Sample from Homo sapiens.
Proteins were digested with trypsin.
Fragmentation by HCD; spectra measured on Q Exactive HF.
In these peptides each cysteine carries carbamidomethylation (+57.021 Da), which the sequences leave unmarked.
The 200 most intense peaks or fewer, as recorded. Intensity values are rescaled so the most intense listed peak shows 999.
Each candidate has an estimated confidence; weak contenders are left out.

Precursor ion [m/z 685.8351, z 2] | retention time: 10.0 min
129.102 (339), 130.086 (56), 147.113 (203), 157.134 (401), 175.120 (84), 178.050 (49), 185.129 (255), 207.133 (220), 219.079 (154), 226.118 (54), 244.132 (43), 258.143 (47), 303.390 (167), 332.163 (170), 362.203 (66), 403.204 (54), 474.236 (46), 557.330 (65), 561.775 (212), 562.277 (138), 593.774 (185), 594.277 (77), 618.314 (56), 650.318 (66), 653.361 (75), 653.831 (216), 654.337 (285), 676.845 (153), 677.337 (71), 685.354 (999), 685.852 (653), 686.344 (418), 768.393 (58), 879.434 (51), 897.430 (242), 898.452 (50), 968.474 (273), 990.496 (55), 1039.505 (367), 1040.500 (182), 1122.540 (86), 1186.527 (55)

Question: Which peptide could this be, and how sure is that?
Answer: ALM(ox)AAEDKYSQK
Confidence in the match: confident
Alternatives: -

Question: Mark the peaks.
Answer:
147.113,y1
362.203,y3
653.361,y5
768.393,y6
897.430,y7
968.474,y8
1039.505,y9
593.774,y10^2+
650.318,y11^2+
185.129,b2
332.163,b3
403.204,b4
474.236,b5
129.102,y1-H2O
130.086,y1-NH3
258.143,y2-NH3
1122.540,y10-CH4SO
561.775,y10-CH4SO^2+
618.314,y11-CH4SO^2+
157.134,a2
653.831,precursor-CH4SO^2+
219.079,int. M(ox)A
562.277,y10-CH4SO^2+ isotope
594.277,y10^2+ isotope
654.337,precursor-CH4SO^2+ isotope
1040.500,y9 isotope

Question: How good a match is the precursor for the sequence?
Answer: Compared with the calculated m/z (685.8347), the error amounts to +0.6 ppm.